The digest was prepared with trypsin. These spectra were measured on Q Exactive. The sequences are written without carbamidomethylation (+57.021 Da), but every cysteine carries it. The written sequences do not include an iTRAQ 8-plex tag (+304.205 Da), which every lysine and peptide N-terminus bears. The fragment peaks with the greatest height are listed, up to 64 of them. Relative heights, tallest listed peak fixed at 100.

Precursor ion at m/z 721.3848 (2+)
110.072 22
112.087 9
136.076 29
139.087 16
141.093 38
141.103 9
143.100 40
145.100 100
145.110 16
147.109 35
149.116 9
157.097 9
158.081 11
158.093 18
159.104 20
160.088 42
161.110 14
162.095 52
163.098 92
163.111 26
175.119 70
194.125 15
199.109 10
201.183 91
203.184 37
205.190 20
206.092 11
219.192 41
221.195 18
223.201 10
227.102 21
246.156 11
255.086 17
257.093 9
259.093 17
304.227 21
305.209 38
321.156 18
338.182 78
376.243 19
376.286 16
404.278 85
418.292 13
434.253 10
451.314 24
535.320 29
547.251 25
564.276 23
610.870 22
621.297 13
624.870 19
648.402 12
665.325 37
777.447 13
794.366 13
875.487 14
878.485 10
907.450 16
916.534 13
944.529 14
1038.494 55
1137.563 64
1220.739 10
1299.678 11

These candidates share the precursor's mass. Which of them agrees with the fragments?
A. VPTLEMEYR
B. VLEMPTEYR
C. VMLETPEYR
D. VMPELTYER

Which one? C, VMLETPEYR. Looking at matched b and y ions, we get 4 for A, 6 for B, 12 for C and 5 for D.

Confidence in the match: very high, 99%
Marked peaks: 175.119 -> y1; 338.182 -> y2; 564.276 -> y4; 665.325 -> y5; 794.366 -> y6; 907.450 -> y7; 1038.494 -> y8; 404.278 -> b1; 535.320 -> b2; 648.402 -> b3; 777.447 -> b4; 878.485 -> b5; 158.093 -> y1-17; 321.156 -> y2-17; 547.251 -> y4-17; 376.286 -> a1; 112.087 -> immonium R-17; 136.076 -> immonium Y